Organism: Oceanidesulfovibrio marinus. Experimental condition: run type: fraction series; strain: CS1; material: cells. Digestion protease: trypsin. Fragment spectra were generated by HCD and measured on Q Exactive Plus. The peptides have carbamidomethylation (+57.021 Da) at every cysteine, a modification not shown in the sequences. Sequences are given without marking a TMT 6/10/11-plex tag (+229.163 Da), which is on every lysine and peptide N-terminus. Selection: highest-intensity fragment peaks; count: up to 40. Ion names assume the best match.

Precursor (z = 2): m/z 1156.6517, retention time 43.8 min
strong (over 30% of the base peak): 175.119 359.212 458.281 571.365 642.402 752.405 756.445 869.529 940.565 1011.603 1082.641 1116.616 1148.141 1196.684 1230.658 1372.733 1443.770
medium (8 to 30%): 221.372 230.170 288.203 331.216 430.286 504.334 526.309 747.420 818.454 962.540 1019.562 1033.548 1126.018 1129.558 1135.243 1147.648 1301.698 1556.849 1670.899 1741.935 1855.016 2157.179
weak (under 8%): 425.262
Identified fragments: 175.119 (y(1)) | 288.203 (y(2)) | 425.262 (y(3)) | 526.309 (y(4)) | 752.405 (y(6)) | 962.540 (y(8)) | 1019.562 (y(9)) | 1116.616 (y(10)) | 1230.658 (y(11)) | 1301.698 (y(12)) | 1372.733 (y(13)) | 1443.770 (y(14)) | 1556.849 (y(15)) | 1670.899 (y(16)) | 1741.935 (y(17)) | 1855.016 (y(18)) | 359.212 (b(1)) | 458.281 (b(2)) | 571.365 (b(3)) | 642.402 (b(4)) | 756.445 (b(5)) | 869.529 (b(6)) | 940.565 (b(7)) | 1011.603 (b(8)) | 1082.641 (b(9)) | 1196.684 (b(10)) | 331.216 (a(1)) | 430.286 (a(2)) | 1147.648 (prec-18^2) | 1148.141 (prec-17^2) | 230.170 (intact tag)
Putative peptide: EVLANLAAANPGPLPETHLR
P(correct): 0.99
Modified residues: only the fixed ones
Calculated monoisotopic mass: 2311.2851 Da
Backbone bonds with an ion: 17 of 19
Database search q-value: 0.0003
Observed mass: 2311.289 Da